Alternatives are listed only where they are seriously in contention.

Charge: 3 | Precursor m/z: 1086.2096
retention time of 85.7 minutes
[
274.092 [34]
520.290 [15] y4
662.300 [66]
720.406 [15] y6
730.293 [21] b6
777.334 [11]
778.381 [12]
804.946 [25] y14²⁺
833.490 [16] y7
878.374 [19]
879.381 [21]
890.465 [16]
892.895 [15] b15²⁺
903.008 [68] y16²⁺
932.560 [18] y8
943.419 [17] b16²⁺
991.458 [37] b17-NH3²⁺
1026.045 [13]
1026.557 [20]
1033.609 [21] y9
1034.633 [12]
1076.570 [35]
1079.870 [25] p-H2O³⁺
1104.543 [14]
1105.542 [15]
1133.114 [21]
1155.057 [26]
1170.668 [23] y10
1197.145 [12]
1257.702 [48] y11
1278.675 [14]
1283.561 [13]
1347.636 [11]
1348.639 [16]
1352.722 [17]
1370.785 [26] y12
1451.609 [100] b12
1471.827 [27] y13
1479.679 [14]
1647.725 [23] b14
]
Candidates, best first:
1. SC(+57.02)RPNDVTC(+57.02)VFDPVHTISHTVISLPTFR selected as M+1 (0.90)
Modified residues: carbamidomethylation on C2 and carbamidomethylation on C9 | Elemental formula: C142H223N41O43S2 | Matched intensity: 56% | Backbone bonds with an ion: 12 of 27 | Protein match: Fibulin-1 (FBLN1, P23142) | Species: Homo sapiens | Precursor neutral mass: 3255.607 Da (M+1 peak) | Residues the ladder does not order: S1-D6, V7-D12, P13-V14, S23-L24, P25-R28

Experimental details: In terms of species, the sample is from Homo sapiens. Sample conditions: material: lung tissue; clinical group: adjacent non-malignant lung tissue; method: nanoLC-MS/MS, Q Exactive Plus, data-dependent, label-free. Enzyme: trypsin. Fragmentation method: HCD.